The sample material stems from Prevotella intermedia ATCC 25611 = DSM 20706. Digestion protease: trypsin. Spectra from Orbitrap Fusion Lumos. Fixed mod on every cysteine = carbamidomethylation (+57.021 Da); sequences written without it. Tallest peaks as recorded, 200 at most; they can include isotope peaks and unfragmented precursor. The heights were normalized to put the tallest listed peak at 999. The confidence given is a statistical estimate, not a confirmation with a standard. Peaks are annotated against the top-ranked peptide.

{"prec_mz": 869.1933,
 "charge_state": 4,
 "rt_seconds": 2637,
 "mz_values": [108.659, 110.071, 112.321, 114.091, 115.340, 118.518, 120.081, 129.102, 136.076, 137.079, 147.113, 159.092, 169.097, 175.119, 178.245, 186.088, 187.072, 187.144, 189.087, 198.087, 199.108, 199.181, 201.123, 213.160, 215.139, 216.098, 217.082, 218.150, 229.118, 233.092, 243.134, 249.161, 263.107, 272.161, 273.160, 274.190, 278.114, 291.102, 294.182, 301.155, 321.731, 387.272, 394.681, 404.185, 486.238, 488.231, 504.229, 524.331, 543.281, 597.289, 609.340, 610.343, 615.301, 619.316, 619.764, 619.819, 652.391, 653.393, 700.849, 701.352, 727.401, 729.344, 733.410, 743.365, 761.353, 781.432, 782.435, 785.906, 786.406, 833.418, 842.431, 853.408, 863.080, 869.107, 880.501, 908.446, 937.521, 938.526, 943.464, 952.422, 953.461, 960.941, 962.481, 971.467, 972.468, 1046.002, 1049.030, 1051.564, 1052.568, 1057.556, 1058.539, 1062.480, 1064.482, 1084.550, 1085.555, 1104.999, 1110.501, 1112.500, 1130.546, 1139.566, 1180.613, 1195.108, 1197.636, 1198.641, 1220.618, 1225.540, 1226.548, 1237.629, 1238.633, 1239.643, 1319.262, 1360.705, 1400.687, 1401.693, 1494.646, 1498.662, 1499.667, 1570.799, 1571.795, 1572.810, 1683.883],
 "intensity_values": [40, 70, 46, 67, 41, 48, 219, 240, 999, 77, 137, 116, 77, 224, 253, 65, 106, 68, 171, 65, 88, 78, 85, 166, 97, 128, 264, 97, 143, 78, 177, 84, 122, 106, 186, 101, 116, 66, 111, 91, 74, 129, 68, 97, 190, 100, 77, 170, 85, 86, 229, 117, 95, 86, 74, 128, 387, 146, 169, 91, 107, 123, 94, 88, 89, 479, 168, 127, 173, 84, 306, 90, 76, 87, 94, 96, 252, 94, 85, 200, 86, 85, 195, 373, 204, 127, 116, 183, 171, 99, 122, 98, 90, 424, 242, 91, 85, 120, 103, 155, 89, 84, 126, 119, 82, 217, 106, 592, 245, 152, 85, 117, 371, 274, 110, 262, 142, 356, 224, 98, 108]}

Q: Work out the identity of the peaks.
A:
y1 175.12
y2 274.19
y3 387.27
y4 524.33
y6 652.39
y7 781.43
y8 880.50
y9 937.52
y10 1051.56
y11 1180.61
y12 1237.63
y12^2 619.32
y13 1400.69
y13^2 700.85
y15 1570.80
y15^2 785.91
y16 1683.88
b2 229.12
b5 615.30
b6 729.34
b7 842.43
b8 971.47
b8^2 486.24
b9 1084.55
b10 1197.64
b11 1360.71
y12-NH3 1220.62
y20-NH3^2 1049.03
y21-NH3^2 1130.55
b5-H2O 597.29
b8-H2O 953.46
a2 201.12
a6 701.35
internal GE 187.07
internal TL-CO 187.14
internal NT-H2O 198.09
internal LV 213.16
internal TL 215.14
internal NT 216.10
internal IE 243.13
internal TLG 272.16
internal YN 278.11
immonium H 110.07
immonium Y 136.08
immonium Y 13C 137.08
y12^2 13C 619.82
y6 13C 653.39
y7 13C 782.44
y15^2 13C 786.41
y9 13C 938.53
b8 13C 972.47
y10 13C 1052.57
b9 13C 1085.56
b10 13C 1198.64
y12 13C 1238.63
y12 13C2 1239.64
y13 13C 1401.69
y15 13C 1571.80
y15 13C2 1572.81

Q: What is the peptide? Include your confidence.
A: VEEKENIEILYNTNTLGLYGENGVEGAHLVR 99%

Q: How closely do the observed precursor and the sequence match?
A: m/z (calc) = 869.1941; error = -1.0 ppm.

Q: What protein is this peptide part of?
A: Thioredoxin reductase (trxB, A0A0T7AQ09), residues 189 to 219.

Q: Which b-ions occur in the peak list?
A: b2, b5, b6, b7, b8, b9, b10 and b11.